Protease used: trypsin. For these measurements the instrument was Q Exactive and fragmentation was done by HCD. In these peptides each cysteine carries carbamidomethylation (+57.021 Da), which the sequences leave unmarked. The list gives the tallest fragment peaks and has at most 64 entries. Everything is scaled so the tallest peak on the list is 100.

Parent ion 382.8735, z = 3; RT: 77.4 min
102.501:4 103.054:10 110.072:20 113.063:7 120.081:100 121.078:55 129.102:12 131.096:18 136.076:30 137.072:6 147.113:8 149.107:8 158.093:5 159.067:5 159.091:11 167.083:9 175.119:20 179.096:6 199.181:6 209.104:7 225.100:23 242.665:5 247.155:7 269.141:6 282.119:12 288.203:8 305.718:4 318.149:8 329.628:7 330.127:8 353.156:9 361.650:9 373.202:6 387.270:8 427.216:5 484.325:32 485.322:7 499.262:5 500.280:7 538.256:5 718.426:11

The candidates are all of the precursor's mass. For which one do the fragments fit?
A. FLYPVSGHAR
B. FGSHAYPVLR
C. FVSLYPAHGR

Choice B (FGSHAYPVLR). Counting the matched b and y ions gives 2 for A, 6 for B and 2 for C.

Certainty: 0.99
Assigned peaks: y1 = 175.119, y2 = 288.203, y3 = 387.270, y4 = 484.325, y4^2+ = 242.665, y6 = 718.426, y1-NH3 = 158.093, internal-HA = 209.104, internal-GSH = 282.119, internal-GSHA = 353.156, imm H = 110.072, imm F = 120.081, imm Y = 136.076